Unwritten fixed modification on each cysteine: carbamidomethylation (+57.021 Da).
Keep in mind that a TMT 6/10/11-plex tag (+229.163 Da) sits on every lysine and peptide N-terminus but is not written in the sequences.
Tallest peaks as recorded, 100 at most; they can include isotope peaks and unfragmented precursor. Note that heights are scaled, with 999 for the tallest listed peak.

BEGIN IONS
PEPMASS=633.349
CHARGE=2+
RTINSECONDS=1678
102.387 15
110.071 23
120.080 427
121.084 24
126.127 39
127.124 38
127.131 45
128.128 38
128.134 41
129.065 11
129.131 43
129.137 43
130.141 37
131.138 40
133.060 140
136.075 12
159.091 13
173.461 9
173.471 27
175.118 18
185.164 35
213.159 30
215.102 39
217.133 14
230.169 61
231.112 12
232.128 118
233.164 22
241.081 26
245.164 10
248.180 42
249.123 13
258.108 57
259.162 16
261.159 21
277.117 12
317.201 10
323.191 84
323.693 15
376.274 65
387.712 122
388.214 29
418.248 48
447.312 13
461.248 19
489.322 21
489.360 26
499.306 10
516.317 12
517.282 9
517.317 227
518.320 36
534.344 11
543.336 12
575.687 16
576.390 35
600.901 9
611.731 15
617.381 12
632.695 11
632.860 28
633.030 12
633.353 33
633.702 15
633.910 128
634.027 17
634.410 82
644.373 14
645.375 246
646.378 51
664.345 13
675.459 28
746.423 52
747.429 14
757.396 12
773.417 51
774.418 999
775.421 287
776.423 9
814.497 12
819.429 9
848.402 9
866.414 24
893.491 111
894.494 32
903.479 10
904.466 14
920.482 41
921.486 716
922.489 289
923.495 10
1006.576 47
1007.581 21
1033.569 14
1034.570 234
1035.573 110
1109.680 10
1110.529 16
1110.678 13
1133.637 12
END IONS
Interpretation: STVQEFLVN, probability 99%
Elemental formula: C54[13C]4H93N12[15N]O18
Share of listed intensity explained: 80%
Observed mass: 1264.683 Da
Cleavage: one end was not made by the enzyme
Stretches of unproven order: none
Annotated peaks:
120.08  imm(F)
121.08  imm(F) iso1
126.13  reporter
127.12  reporter
127.13  reporter
128.13  reporter
128.13  reporter
129.13  reporter
129.14  reporter
130.14  reporter
131.14  reporter
133.06  y1
185.16  int. LV-CO
213.16  int. LV
215.10  y2-NH3
230.17  whole tag
232.13  y2
233.16  int. FL-CO
249.12  int. EF-CO
258.11  int. QE
261.16  int. FL
277.12  int. EF
317.20  b1
418.25  b2
489.32  a3
499.31  b3-H2O
517.32  b3
518.32  b3 iso1
617.38  a4
633.35  prec 2+
645.38  b4
646.38  b4 iso1
746.42  a5
747.43  a5 iso1
757.40  b5-NH3
774.42  b5
775.42  b5 iso1
776.42  b5 iso2
893.49  a6
894.49  a6 iso1
903.48  b6-H2O
904.47  b6-NH3
921.49  b6
922.49  b6 iso1
923.50  b6 iso2
1006.58  a7
1007.58  a7 iso1
1034.57  b7
1035.57  b7 iso1
1133.64  b8

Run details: Species sampled: Thermochaetoides thermophila. Experimental condition: strain: CGMCC 3.17990; material: mycelium; medium: CCM medium; time: 3 days growth; temperature: 30, 50 and 55 °C mixed in one TMT set; fraction: 18. Proteolysis: trypsin. How were the spectra acquired? On Q Exactive Plus, using HCD.